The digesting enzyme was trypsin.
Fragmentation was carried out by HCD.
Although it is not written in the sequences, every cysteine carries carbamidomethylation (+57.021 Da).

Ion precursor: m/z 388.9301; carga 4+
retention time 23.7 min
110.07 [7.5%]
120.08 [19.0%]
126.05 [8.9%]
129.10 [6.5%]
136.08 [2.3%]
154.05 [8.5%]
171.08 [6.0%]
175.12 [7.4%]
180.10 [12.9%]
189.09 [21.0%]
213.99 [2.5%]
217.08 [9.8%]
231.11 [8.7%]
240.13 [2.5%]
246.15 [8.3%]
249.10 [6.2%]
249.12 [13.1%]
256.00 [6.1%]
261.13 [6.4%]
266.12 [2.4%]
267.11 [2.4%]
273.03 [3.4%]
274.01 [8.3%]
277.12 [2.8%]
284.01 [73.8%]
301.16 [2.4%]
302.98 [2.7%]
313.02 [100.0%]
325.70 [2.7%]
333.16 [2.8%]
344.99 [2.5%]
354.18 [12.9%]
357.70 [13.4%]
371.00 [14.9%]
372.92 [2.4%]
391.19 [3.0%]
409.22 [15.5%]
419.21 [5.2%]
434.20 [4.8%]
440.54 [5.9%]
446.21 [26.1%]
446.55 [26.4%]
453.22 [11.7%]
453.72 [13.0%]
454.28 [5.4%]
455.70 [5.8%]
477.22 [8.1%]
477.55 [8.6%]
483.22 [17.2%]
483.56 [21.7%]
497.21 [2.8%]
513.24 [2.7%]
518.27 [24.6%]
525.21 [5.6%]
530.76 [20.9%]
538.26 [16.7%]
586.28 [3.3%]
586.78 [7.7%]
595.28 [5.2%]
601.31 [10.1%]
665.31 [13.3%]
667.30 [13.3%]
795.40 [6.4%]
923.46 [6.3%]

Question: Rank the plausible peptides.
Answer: SEFEHQKEEYAR
Probability correct: 99%

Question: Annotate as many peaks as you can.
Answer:
446.55	y10 3+ M+1
446.21	y10 3+
189.09	a2
530.76	y8 2+
120.08	immonium F
538.26	y4
409.22	y3
667.30	y5
453.72	y7-NH3 2+
354.18	y8 3+
453.22	y7-H2O 2+
217.08	b2
246.15	y2
110.07	immonium H
175.12	y1
795.40	y6
923.46	y7
595.28	y9 2+
586.28	y9-H2O 2+
136.08	immonium Y